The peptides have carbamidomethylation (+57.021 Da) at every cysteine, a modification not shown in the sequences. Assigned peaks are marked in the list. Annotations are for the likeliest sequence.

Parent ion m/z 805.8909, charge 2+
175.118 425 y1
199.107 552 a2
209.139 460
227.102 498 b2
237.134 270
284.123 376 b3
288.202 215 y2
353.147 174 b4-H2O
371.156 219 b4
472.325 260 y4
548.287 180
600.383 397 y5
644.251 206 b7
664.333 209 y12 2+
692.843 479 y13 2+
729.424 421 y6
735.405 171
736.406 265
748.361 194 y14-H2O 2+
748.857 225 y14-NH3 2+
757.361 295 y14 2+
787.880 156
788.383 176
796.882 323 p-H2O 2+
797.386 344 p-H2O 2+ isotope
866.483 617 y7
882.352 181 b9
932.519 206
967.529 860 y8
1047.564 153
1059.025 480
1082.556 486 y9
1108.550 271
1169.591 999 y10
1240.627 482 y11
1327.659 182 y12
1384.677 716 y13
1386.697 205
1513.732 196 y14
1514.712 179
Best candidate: PEGSASDTHEQAILR (prob. 99%)
Elemental formula: C66H107N21O26 | Calculated mass: 1609.7696 Da | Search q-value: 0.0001 | Organism: Homo sapiens | Measured neutral mass: 1609.767 Da | Peptide ends: one end was not made by the enzyme | Residues whose order the peaks leave open: A12-I13

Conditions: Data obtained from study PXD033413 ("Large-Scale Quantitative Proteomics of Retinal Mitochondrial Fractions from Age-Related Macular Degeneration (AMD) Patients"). The sample is from Homo sapiens. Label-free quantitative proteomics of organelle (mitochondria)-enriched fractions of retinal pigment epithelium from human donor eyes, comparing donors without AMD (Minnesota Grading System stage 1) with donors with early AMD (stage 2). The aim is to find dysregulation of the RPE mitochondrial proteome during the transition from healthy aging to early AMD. Recorded for this sample: material: retinal pigment epithelium, organelle-enriched fraction; clinical group: no AMD (Minnesota Grading System stage 1). Proteolysis was carried out with trypsin. MS instrument: Orbitrap Fusion Lumos.